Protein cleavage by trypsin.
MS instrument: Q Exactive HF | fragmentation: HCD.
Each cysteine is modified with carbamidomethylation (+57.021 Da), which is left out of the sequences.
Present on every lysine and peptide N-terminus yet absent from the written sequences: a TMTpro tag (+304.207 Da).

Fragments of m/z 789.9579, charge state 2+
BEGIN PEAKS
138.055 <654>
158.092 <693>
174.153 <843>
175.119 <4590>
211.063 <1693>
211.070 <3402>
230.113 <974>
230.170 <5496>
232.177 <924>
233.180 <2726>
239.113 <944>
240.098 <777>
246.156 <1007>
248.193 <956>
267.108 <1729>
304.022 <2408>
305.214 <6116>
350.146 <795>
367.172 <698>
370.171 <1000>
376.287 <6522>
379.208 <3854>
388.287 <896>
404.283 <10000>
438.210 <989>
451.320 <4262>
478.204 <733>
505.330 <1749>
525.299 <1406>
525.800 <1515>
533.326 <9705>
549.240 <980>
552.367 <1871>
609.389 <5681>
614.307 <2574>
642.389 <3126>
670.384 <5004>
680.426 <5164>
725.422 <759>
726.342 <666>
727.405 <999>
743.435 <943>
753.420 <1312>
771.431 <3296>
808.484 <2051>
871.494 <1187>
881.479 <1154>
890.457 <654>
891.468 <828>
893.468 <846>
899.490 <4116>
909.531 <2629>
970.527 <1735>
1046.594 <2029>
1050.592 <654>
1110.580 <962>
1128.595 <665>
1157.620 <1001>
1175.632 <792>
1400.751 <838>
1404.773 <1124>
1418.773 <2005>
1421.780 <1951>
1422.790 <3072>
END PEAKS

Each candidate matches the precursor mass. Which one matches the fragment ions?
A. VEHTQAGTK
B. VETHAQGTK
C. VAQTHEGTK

A, namely VEHTQAGTK. A count of matched b and y ions gives 15 for A, 11 for B and 7 for C.

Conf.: high
Fragment ions:
230.113 → internal TQ
239.113 → internal HT
267.108 → internal EH
305.214 → tag ion
367.172 → internal HTQ
376.287 → a1
404.283 → b1
438.210 → internal HTQA
451.320 → y1
505.330 → a2
533.326 → b2
552.367 → y2
609.389 → y3
642.389 → a3
670.384 → b3
680.426 → y4
743.435 → a4
753.420 → b4-H2O
771.431 → b4
808.484 → y5
871.494 → a5
881.479 → b5-H2O
899.490 → b5
909.531 → y6
970.527 → b6
1046.594 → y7
1110.580 → b8-H2O
1128.595 → b8
1157.620 → y8-H2O
1175.632 → y8